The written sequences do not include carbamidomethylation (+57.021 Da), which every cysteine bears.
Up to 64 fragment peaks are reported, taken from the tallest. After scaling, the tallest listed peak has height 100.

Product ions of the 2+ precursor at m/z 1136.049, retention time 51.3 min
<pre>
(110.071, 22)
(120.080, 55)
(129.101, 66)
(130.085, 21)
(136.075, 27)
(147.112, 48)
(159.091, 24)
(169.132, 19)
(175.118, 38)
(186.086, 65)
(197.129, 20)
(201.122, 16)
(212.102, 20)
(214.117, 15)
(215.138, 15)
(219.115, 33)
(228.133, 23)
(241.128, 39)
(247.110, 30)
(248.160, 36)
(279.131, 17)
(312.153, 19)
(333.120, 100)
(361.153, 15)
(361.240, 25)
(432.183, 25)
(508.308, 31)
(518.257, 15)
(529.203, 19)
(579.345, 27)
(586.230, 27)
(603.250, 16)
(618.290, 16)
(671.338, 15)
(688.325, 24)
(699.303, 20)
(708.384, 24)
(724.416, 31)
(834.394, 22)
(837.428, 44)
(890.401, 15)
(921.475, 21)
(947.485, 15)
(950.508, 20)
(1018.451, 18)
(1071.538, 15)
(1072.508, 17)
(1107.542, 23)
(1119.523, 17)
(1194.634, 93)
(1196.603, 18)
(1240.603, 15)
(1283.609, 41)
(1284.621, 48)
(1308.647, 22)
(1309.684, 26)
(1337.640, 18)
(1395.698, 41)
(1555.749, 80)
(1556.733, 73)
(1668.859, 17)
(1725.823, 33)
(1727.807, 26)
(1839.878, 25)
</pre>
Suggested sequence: GQM[Oxidation]VNGICSNPFLEEAFLTK
How sure: very high
PTMs: oxidation on M3; Share of listed intensity explained: 60%; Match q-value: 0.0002; Order taken from the database: P11-F12
Ions assigned: {"120.080": "Imm-F", "129.101": "y1-H2O+", "130.085": "y1-NH3+", "147.112": "y1+", "186.086": "b2+", "197.129": "LT-H2O internal", "212.102": "NP internal", "214.117": "VN internal", "215.138": "LT internal", "219.115": "M[Oxidation]V-CO internal", "247.110": "M[Oxidation]V internal", "248.160": "y2+", "333.120": "b3+", "361.153": "M[Oxidation]VN internal", "361.240": "y3+", "432.183": "b4+", "508.308": "y4+", "529.203": "b5-NH3+", "579.345": "y5+", "586.230": "b6-NH3+", "603.250": "b6+", "699.303": "b7-NH3+", "708.384": "y6+", "837.428": "y7+", "950.508": "y8+", "1107.542": "y19++", "1194.634": "y10+", "1308.647": "y11+", "1395.698": "y12+", "1555.749": "y13+", "1725.823": "y15+", "1839.878": "y16+"}

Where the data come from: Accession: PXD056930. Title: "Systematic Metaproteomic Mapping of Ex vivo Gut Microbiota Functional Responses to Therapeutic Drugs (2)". Sample conditions: organism: human gut metagenome; material: feces (ex vivo cultured gut microbiota). The protein sample was treated with trypsin for digestion. MS instrument: Orbitrap Exploris 480 | fragmentation: HCD.